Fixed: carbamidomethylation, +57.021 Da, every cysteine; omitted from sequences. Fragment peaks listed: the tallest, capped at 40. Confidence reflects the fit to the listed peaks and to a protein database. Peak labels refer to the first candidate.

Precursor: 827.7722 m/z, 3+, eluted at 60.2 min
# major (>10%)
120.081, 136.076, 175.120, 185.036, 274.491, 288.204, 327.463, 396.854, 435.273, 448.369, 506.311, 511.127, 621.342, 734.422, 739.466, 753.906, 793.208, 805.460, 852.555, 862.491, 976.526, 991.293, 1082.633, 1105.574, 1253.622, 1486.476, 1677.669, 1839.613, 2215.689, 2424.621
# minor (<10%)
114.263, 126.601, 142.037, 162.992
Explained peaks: y1 (175.120) | y2 (288.204) | y3 (435.273) | y4 (506.311) | y5 (621.342) | y6 (734.422) | y7 (805.460) | y8 (862.491) | y9 (976.526) | y10 (1105.574) | b6 (739.466) | b7 (852.555) | b9 (1082.633) | imm F (120.081)
Putative IDs:
1. RKPIMIITEFM(+15.99)ENGALDAFLR (prob. 0.99)
Modified residues: oxidation on M11; Intensity explained: 73%; Bond coverage: 13 of 20; Protein's organism: Homo sapiens; Neutral mass: 2480.295 Da; Order not fixed by the main ion series: R1-I6, T8-E9, F10-M11

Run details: Source species: Homo sapiens. The peptides come from proteins digested with trypsin. The method of fragmentation was HCD.